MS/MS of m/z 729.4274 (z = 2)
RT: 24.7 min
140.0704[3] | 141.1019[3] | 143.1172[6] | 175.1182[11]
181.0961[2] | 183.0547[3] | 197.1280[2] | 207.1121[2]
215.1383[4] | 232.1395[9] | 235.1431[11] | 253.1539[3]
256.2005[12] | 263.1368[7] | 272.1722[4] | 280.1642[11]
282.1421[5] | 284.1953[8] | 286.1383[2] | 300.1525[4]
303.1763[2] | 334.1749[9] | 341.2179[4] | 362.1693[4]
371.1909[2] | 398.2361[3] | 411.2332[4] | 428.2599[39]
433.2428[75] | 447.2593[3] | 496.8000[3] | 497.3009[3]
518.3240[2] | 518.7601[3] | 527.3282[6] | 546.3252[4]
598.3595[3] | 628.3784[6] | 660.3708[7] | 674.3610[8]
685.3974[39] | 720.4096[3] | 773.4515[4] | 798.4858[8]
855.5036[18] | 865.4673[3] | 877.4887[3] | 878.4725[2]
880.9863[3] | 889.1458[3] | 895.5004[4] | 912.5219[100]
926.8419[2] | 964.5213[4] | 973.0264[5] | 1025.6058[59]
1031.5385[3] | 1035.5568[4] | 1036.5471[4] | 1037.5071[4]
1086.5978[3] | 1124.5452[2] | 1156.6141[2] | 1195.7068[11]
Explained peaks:
Imm-K(ac)	143.12
y1	175.12
internal-VP	197.13
y2	232.14
a2	235.14
internal-K[Acetyl]I-CO	256.20
b2	263.14
internal-K[Acetyl]I	284.20
internal-YK[Acetyl]	334.17
internal-K[Acetyl]IG	341.22
internal-K[Acetyl]IGG	398.24
y4-NH3	411.23
y4	428.26
b3	433.24
internal-YK[Acetyl]I	447.26
y5	527.33
b4	546.33
y12²⁺	598.36
y6	628.38
b6	660.37
y7	685.40
b7	773.45
y8	798.49
y9	855.50
y10-NH3	895.50
y10	912.52
y11	1025.61
y12	1195.71
Match: VYK[Acetyl]IGGIGTVPVGR, very likely, 85%; else [Acetyl]-VYKIGGIGTVPVGR, long shot, 15%
The fragments leave the site open.
Formula: C67H112N18O18; Neutral mass: 1456.840 Da; Order not shown by the fragments: V1-Y2, P11-V12

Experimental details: Biological source: Homo sapiens. A COFRADIC protocol is applied to enrich ubiquitinated peptides from a native human Jurkat cell lysate and map endogenous ubiquitination sites without tagged ubiquitin or remnant antibodies. A single lysate was processed and its COFRADIC fractions were analysed separately by LC-MS/MS. Precursor fragmentation: HCD.